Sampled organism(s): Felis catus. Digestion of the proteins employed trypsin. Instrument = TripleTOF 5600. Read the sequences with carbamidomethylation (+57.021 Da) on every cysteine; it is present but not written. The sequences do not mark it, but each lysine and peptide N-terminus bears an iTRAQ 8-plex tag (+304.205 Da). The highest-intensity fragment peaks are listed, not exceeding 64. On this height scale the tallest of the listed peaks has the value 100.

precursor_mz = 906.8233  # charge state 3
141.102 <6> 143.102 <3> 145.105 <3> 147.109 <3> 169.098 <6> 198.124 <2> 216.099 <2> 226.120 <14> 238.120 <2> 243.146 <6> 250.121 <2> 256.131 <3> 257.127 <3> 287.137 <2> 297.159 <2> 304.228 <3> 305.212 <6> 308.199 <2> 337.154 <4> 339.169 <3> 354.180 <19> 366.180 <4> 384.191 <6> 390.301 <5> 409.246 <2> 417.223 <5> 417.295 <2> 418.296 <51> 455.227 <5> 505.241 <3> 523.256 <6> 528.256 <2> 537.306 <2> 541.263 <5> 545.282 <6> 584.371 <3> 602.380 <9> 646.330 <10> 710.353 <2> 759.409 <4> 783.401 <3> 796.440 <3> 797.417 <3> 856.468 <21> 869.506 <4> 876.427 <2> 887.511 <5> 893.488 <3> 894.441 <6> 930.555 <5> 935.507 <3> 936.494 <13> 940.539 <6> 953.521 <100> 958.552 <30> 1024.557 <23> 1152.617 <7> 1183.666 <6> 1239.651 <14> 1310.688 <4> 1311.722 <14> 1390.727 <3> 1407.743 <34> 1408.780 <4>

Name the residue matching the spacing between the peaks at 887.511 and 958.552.
Difference 71.041, in line with alanine (A) (residue mass 71.037).

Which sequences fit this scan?
LPSPTSAPQQPASQAPPLTQGQGR - high

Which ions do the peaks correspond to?
141.102 internal AP-CO, 169.098 internal AP, 198.124 internal PQ-CO, 216.099 internal SQ, 226.120 internal PQ, 238.120 internal SAP-H2O, 256.131 internal SAP, 257.127 internal QQ, 287.137 internal ASQ, 297.159 internal APQ, 305.212 tag ion, 308.199 internal PPL, 354.180 internal PQQ, 384.191 internal SAPQ, 390.301 a1+, 409.246 internal PPLT, 417.223 y4+, 418.296 b1+, 455.227 internal PASQA, 528.256 y5-NH3+, 537.306 internal PPLTQ, 541.263 internal PSPTSA, 545.282 y5+, 584.371 b3-H2O+, 602.380 b3+, 646.330 y6+, 759.409 y7+, 856.468 y8+, 869.506 b6-H2O+, 887.511 b6+, 930.555 a7+, 935.507 y9-H2O+, 936.494 y9-NH3+, 940.539 b7-H2O+, 953.521 y9+, 958.552 b7+, 1024.557 y10+, 1152.617 y11+, 1183.666 b9+, 1239.651 y12+, 1310.688 y13+, 1311.722 b10+, 1407.743 y14+, 1408.780 b11+

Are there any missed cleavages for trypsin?
No, none.

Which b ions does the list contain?
b1, b3, b6, b7, b9, b10 and b11.

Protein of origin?
Synapsin-1 (SYN1, A0ABI7VZJ9), residues 508 to 531.

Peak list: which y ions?
y4, y5, y6, y7, y8, y9, y10, y11, y12, y13 and y14.